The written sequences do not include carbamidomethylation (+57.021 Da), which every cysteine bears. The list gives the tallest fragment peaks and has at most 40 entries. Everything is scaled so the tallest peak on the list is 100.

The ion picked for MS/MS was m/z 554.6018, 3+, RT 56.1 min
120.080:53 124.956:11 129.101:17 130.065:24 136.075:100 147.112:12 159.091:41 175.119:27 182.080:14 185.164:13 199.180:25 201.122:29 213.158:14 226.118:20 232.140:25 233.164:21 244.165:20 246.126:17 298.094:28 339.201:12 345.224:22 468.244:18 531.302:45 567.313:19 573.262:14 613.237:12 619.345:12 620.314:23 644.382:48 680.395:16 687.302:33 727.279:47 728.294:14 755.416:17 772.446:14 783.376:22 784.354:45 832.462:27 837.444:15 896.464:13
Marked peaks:
- 175.12: y1
- 232.14: y2
- 345.22: y3
- 531.30: y4
- 644.38: y5
- 772.45: y6
- 298.09: b2
- 613.24: b5
- 727.28: b6
- 755.42: y6-NH3
- 201.12: internal-IS
- 136.08: Y immonium
- 159.09: W immonium
Top candidate: HCISDNYQLWLGR
How sure: secure
Elemental formula: C73H108N22O21S
Calculated monoisotopic mass: 1660.7780 Da
Error: +3.3 ppm
Intensity explained: 45%
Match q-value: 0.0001
Protein match: Kallikrein-1 (KLK1, P06870)
Organism: Homo sapiens
Neutral mass: 1660.784 Da
Stretches of unproven order: H1-C2, I3-D5

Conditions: The sample was obtained from Homo sapiens. Protease used: trypsin. Spectra from Q Exactive, fragmentation method HCD.